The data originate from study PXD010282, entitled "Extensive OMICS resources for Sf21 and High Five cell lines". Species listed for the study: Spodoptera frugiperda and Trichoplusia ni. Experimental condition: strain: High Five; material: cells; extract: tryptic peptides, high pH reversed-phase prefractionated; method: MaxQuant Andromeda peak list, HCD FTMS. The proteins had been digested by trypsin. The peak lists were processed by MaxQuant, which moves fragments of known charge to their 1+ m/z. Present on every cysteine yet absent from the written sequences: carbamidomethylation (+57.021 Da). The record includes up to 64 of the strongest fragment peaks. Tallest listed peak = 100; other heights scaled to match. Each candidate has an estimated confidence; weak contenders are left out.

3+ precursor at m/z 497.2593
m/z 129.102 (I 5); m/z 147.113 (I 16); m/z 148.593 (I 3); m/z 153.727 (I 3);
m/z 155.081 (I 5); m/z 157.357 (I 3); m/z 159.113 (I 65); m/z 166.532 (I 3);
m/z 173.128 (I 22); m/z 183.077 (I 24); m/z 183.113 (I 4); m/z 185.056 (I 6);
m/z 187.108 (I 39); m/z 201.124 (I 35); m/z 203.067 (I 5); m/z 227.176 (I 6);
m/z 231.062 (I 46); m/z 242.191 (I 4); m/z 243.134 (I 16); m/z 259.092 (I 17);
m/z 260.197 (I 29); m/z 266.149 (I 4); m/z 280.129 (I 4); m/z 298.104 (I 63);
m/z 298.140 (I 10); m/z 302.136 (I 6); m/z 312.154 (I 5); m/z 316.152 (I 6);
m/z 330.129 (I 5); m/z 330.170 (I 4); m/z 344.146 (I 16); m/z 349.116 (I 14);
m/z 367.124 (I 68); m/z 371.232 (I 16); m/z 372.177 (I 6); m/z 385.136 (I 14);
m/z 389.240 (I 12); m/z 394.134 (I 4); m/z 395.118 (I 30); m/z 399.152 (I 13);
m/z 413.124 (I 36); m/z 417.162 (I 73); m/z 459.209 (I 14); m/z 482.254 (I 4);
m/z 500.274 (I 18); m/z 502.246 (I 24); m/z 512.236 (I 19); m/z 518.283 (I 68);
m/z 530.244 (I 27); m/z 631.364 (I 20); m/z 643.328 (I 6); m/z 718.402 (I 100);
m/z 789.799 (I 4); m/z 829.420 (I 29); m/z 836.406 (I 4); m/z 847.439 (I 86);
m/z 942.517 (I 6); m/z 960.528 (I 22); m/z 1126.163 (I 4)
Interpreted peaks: 147.113 -> y1, 260.197 -> y2, 389.240 -> y3, 518.283 -> y4, 631.364 -> y5, 718.402 -> y6, 847.439 -> y7, 960.528 -> y8, 187.108 -> b2, 302.136 -> b3, 417.162 -> b4, 530.244 -> b5, 643.328 -> b6, 129.102 -> y1-H2O, 371.232 -> y3-H2O, 500.274 -> y4-H2O, 829.420 -> y7-H2O, 942.517 -> y8-H2O, 399.152 -> b4-H2O, 512.236 -> b5-H2O, 159.113 -> a2, 173.128 -> internal SI-CO, 183.113 -> internal SI-H2O, 201.124 -> internal SI, 203.067 -> internal DD-CO, 227.176 -> internal IL, 231.062 -> internal DD, 243.134 -> internal LE, 259.092 -> internal EE, 330.129 -> internal VDD, 344.146 -> internal DDI, 372.177 -> internal IEE, 459.209 -> internal ESIE
Leading candidate: SVDDILESIEELK (0.99)
Modified residues: none; Elemental formula: C64H108N14O26; Calculated mass: 1488.7559 Da; Matched intensity: 71%; Backbone bonds with an ion: 11 of 12; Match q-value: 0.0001; Source protein: Probable oligoribonuclease (LOC113505363, A0A7E5WSM9); Order not fixed by the main ion series: S1-V2